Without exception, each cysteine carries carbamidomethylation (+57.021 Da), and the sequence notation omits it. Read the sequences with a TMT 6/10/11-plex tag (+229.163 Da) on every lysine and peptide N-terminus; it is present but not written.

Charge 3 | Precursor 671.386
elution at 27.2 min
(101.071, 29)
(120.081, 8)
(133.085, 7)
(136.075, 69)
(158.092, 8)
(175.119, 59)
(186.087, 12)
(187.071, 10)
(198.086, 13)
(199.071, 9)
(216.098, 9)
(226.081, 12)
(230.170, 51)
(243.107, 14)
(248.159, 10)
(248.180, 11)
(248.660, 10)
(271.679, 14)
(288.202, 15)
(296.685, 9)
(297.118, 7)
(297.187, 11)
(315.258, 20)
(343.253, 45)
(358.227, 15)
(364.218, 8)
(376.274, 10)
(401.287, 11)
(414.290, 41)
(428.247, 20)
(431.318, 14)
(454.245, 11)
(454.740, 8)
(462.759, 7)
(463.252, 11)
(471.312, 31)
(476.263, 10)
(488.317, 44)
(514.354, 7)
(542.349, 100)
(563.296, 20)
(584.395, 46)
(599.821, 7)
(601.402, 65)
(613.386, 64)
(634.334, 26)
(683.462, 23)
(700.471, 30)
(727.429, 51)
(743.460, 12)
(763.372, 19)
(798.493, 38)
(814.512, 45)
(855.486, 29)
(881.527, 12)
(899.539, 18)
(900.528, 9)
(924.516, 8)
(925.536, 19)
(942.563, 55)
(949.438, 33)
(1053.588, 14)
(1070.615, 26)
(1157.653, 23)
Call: LAQANQSQQNVLSLLR
Confidence in the match: very high
Modified residues: only the fixed ones | Monoisotopic mass: 2011.1377 Da | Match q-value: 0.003 | Source protein: Flagellin (fliC, A0A3T1CL27) | Species: Qipengyuania flava | Neutral mass: 2011.136 Da | Termini: one end was not made by the enzyme | Residues the ladder does not order: S7-Q8
Fragment annotation: Imm-Q 101.071, y1-17 158.092, y1 175.119, AN internal 186.087, QS-18 internal 198.086, QS internal 216.098, intact tag 230.170, NQ internal 243.107, y2 288.202, a1 315.258, b1 343.253, y3 401.287, b2 414.290, y4 488.317, a3 514.354, b3 542.349, y5 601.402, b4 613.386, y6 700.471, b5 727.429, y7 814.512, b6 855.486, b7-18 924.516, y8-17 925.536, y8 942.563, y10 1157.653

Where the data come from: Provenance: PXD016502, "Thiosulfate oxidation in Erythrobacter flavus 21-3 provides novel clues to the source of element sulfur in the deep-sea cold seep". Species sampled: Qipengyuania flava. Sample details: strain: 21-3; genome: CP032228; material: cells; genotype: wild type; medium: 2216E marine broth in artificial seawater. The proteins underwent trypsin digestion. The measurements used Q Exactive Plus as the mass spectrometer and HCD for fragmentation.